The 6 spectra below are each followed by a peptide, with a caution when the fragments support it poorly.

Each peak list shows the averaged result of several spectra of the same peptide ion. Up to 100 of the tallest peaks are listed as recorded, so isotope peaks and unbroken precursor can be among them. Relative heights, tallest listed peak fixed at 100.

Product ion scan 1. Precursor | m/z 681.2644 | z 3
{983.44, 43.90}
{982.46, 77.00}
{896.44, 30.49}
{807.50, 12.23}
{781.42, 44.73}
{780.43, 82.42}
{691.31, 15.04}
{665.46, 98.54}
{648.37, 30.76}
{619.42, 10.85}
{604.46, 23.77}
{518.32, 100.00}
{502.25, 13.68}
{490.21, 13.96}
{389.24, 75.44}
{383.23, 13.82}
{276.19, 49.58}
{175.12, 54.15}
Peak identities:
* 175.12 = y1 +R
* 276.19 = y2 +T
* 389.24 = y3 +L
* 518.32 = y4 +E
* 665.46 = y5 +F
* 780.43 = y6 +D
* 982.46 = y8 +SD
* 383.23 = b4
* 781.42 = y6+i
* 983.44 = y8+i
Assignment: SASHTS(ph)LS(ph)ESDDFELTR (0.30); else SASHT(ph)S(ph)LSESDDFELTR (0.10); else SASHT(ph)SLS(ph)ESDDFELTR (0.10); else S(ph)ASHTS(ph)LSESDDFELTR (0.05)

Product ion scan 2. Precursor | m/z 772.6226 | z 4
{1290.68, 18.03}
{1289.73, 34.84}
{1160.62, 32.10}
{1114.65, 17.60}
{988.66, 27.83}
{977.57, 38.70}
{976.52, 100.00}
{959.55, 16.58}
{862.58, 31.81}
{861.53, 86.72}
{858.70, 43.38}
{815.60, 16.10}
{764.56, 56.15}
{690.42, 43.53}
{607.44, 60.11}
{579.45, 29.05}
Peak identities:
* 861.53 = y8
* 976.52 = y9 +N(deam)
* 1160.62 = y11 +AL
* 1289.73 = y12 +E
* 858.70 = y17²⁺
* 607.44 = b5
* 1114.65 = b10
* 959.55 = y9-NH3
* 690.42 = b6-H2O
* 579.45 = a5
* 862.58 = y8+i
* 977.57 = y9+i
Assignment: RFGFVTM(ox)STAEEANAAVEALN(deam)GTEVGDRK (0.90)
Modifications: oxidation on M7 and deamidation on N21 | Bond coverage: 7 of 28 | Order taken from the database: R1-V5, T6-A10, A13-V17, A19-L20, G22-K29

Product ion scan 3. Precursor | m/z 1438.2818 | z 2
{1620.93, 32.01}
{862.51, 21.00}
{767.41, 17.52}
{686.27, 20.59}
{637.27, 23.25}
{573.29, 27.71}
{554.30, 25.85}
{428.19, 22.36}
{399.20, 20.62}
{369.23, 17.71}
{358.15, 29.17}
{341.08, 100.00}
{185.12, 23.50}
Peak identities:
* 573.29 = y5
* 686.27 = y6 +I
* 767.41 = b7
* 637.27 = b6-NH3
* 862.51 = b8-H2O
Assignment: TIPENVLINYVGPQHVQDATIEAILK (0.60)

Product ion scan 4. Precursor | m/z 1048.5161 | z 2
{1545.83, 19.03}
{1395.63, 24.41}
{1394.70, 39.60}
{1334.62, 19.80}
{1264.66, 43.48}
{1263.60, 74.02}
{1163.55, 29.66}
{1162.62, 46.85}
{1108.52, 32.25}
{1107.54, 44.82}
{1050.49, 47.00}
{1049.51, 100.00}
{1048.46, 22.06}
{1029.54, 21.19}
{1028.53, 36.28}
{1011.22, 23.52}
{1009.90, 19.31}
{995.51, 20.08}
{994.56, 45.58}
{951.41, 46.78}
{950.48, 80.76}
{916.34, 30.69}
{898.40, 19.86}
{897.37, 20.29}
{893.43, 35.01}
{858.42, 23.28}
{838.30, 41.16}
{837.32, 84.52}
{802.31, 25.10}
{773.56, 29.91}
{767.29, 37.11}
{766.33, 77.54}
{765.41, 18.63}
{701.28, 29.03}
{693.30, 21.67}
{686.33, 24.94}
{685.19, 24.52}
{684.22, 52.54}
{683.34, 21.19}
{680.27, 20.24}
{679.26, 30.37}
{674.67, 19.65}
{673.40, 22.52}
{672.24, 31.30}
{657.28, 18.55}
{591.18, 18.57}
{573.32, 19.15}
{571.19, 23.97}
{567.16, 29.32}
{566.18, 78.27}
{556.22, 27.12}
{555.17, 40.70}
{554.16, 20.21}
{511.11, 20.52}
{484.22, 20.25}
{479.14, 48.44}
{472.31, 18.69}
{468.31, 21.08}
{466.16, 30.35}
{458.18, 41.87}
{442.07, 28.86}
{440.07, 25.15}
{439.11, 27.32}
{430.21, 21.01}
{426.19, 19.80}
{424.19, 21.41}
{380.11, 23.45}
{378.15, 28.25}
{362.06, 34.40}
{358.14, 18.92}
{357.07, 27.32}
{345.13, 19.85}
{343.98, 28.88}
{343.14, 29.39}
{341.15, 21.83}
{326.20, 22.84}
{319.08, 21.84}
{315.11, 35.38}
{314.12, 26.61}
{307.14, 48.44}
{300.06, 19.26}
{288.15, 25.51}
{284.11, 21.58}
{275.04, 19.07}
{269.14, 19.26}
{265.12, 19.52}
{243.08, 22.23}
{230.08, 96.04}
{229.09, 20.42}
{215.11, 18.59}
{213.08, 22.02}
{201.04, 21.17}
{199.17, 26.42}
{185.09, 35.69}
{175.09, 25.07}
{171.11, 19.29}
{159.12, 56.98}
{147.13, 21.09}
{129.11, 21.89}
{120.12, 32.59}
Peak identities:
* 147.13 = y1 +K
* 307.14 = y2 +C(cam)
* 378.15 = y3 +A
* 479.14 = y4 +T
* 566.18 = y5 +S
* 679.26 = y6 +I
* 766.33 = y7 +S
* 837.32 = y8 +A
* 950.48 = y9 +L
* 1162.62 = y11 +IV
* 1263.60 = y12 +T
* 1394.70 = y13 +M
* 159.12 = b2 +TG
* 230.08 = b3 +A
* 343.14 = b4 +I
* 458.18 = b5 +D
* 129.11 = y1-H2O
* 555.17 = b6-H2O
* 684.22 = b7-H2O
* 916.34 = b9-H2O
* 430.21 = a5
* 567.16 = y5+i
* 767.29 = y7+i
* 838.30 = y8+i
* 951.41 = y9+i
* 1163.55 = y11+i
* 1264.66 = y12+i
* 1395.63 = y13+i
Assignment: TGAIDN(deam)EMTIVLASISTAC(cam)K (0.99)
Modifications: deamidation on N6 and carbamidomethylation on C19 | Bond coverage: 16 of 19 | Order taken from the database: T1-G2, N6-E7, I10-V11

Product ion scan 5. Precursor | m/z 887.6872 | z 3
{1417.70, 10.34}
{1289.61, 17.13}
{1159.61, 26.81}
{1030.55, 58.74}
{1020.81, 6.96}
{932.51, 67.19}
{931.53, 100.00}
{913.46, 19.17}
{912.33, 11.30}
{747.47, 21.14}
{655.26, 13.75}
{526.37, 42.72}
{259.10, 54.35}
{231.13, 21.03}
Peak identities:
* 526.37 = y4
* 931.53 = y8
* 1030.55 = y9 +V
* 1159.61 = y10 +E
* 913.46 = y8-H2O
* 932.51 = y8+i
Assignment: S(ph)EEEEESSEEQEEVGQGYHTIR (0.25); else SEEEEESS(ph)EEQEEVGQGYHTIR (0.20); else SEEEEES(ph)SEEQEEVGQGYHTIR (0.15)

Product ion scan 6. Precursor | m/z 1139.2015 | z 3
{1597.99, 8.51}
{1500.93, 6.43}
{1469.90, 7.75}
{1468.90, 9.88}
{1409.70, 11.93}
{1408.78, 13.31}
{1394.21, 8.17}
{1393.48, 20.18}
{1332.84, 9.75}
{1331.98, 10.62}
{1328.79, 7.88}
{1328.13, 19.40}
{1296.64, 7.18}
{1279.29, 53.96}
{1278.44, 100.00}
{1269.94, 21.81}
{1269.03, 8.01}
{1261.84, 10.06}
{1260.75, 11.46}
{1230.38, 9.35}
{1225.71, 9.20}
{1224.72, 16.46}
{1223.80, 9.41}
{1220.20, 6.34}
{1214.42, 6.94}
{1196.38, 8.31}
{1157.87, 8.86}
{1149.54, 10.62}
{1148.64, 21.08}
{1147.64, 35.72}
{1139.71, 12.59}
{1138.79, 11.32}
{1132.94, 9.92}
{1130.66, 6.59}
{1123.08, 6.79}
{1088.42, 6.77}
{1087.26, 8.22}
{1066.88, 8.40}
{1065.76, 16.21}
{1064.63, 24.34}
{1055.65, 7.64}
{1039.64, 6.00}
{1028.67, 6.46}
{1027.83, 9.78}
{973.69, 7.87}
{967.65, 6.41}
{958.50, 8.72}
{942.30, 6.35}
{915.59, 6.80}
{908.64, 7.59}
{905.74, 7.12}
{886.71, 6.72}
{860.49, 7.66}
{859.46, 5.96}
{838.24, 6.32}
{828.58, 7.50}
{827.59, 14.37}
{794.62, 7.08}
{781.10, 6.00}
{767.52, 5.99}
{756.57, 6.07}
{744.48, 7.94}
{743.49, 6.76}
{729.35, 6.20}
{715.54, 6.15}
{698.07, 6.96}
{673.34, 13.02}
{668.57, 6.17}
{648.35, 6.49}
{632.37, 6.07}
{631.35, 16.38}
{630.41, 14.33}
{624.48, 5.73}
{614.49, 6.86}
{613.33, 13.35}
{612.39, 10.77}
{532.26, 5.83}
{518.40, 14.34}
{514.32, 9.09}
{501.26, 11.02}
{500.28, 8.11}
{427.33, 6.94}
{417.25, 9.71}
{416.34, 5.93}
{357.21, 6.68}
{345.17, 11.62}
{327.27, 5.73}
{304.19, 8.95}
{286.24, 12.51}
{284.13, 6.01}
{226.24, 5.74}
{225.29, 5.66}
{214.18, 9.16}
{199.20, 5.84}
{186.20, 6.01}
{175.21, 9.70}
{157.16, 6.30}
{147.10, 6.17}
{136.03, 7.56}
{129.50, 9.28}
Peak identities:
* 518.40 = y4
* 631.35 = y5 +I
* 794.62 = y6 +Y
* 1230.38 = y22²⁺
* 1278.44 = y23²⁺ +P
* 1328.13 = y24²⁺ +V
* 175.21 = b2 +SS
* 304.19 = b3 +E
* 417.25 = b4 +I
* 630.41 = b6 +NV
* 860.49 = b8 +MV
* 1393.48 = b26²⁺
* 500.28 = y4-H2O
* 501.26 = y4-NH3
* 157.16 = b2-H2O
* 286.24 = b3-H2O
* 514.32 = b5-NH3
* 612.39 = b6-H2O
* 743.49 = b7-H2O
* 744.48 = b7-NH3
* 613.33 = b6-NH3 or y5-H2O
* 136.03 = Imm-Y
* 632.37 = y5+i
Assignment: SSEINVMVPSGGSDGDWVEHALPQ(deam)QYIHSFK (0.65); else SSEINVMVPSGGSDGDWVEHALPQQ(deam)YIHSFK (0.35)

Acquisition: Sample from Zea mays. Fragmentation: HCD. Fragments were measured at unit resolution, so match them within 0.5 m/z.